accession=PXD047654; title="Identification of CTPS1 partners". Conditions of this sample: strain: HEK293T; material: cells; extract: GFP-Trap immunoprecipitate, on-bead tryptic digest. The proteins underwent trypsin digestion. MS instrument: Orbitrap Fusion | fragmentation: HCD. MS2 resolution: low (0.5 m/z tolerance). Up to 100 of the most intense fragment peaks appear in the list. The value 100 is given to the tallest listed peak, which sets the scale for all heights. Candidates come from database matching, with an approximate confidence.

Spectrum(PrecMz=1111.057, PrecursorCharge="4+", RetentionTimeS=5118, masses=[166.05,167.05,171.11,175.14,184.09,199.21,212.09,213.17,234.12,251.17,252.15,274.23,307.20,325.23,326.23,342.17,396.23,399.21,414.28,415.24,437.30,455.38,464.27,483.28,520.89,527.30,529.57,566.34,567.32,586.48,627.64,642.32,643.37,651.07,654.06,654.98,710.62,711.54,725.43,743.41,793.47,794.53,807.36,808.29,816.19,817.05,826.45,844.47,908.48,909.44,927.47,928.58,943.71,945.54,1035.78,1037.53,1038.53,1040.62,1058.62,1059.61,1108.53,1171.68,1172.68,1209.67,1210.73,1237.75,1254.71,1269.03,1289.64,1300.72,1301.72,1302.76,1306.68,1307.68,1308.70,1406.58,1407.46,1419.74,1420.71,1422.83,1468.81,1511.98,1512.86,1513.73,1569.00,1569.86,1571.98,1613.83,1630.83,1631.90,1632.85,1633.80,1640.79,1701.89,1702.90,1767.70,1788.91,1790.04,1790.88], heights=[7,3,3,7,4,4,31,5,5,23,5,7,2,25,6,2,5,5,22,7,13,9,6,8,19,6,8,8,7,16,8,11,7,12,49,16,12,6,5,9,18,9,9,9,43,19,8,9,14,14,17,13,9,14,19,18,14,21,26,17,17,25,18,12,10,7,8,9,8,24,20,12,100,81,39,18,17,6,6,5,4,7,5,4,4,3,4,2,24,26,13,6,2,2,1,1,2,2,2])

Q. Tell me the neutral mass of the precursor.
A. 4440.199 Da, from (m/z − 1.00728) × 4.

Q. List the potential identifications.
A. IHYLDTTTLIEPAPRYPSPPM[Oxidation]GSVSAPNLPTAEDNLEYVR
Reliability: 99%

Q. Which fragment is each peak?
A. y_1 = 175.14 | b_2 = 251.17 | y_2 = 274.23 | b_3-H2O = 396.23 | b_3 = 414.28 | b_3 isotope = 415.24 | y_3 = 437.30 | b_4 = 527.30 | y_4 = 566.34 | b_10 2+ = 586.48 | b_5 = 642.32 | b_11 2+ = 651.07 | y_11 2+ = 654.06 | y_12 2+ = 710.62 | b_6-H2O = 725.43 | b_6 = 743.41 | y_6 = 793.47 | y_6 isotope = 794.53 | y_14 2+ = 816.19 | b_7-H2O = 826.45 | b_7 = 844.47 | y_7 = 908.48 | b_8-H2O = 927.47 | b_8 = 945.54 | y_8 = 1037.53 | y_8 isotope = 1038.53 | b_9-H2O = 1040.62 | b_9 = 1058.62 | b_9 isotope = 1059.61 | y_9 = 1108.53 | b_10 = 1171.68 | b_10 isotope = 1172.68 | y_10 = 1209.67 | y_10 isotope = 1210.73 | y_11-NH3 = 1289.64 | b_11 = 1300.72 | b_11 isotope = 1301.72 | y_11 = 1306.68 | y_11 isotope = 1307.68 | b_26 2+ = 1406.58 | y_12 = 1419.74 | b_13 = 1468.81 | b_28 2+ = 1511.98 | y_14-NH3 = 1613.83 | y_14 = 1630.83 | y_14 isotope = 1631.90 | y_15 = 1701.89 | y_15 isotope = 1702.90 | y_16 = 1788.91 | y_16 isotope = 1790.04

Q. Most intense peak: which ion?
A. m/z 1306.68 is y_11: the last 11 residues (PTAEDNLEYVR), charge 1+.

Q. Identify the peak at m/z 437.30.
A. m/z 437.30 is assigned as y_3, that is, the last 3 residues (YVR), charge 1+.

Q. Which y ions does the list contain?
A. y1, y2, y3, y4, y6, y7, y8, y9, y10, y11, y12, y14, y15 and y16.

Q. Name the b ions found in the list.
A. b2, b3, b4, b5, b6, b7, b8, b9, b10, b11, b13, b26 and b28.